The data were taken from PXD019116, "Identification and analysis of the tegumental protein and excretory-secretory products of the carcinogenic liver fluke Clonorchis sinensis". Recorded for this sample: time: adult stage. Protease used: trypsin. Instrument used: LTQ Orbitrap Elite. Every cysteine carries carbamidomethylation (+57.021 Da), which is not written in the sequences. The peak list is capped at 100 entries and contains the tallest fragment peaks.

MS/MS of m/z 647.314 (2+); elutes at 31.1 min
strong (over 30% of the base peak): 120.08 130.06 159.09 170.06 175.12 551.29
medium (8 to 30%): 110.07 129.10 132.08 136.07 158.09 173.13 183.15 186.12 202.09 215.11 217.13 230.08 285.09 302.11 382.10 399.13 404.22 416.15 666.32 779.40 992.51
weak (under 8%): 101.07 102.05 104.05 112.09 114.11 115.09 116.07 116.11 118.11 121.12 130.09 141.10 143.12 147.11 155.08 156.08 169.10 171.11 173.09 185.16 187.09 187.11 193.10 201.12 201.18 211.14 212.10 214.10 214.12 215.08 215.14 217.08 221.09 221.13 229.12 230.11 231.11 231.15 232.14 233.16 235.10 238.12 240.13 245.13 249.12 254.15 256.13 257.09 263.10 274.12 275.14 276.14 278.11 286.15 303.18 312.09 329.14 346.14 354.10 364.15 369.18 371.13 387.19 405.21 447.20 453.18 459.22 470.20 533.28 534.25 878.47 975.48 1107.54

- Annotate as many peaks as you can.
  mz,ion
112.09,imm R-NH3
120.08,imm F
155.08,internal TA-H2O
158.09,y1-NH3
159.09,imm W
173.09,internal TA
175.12,y1
186.12,internal NV-CO
201.12,internal ID-CO
212.10,internal TAG-H2O
214.12,internal NV
215.11,y2-NH3
221.13,internal FT-CO
229.12,internal ID
230.08,internal DN
230.11,internal TAG
231.11,internal FT-H2O
232.14,y2
235.10,internal DF-CO
249.12,internal FT
263.10,internal DF
274.12,a2
286.15,y3-NH3
302.11,b2
303.18,y3
329.14,internal DNV
346.14,internal DFT-H2O
364.15,internal DFT
387.19,y4-NH3
399.13,b3-NH3
404.22,y4
416.15,b3
533.28,y5-H2O
551.29,y5
666.32,y6
779.40,y7
878.47,y8
975.48,y9-NH3
992.51,y9
1107.54,y10

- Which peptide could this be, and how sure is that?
  1) WDNVIDFTAGR (0.99)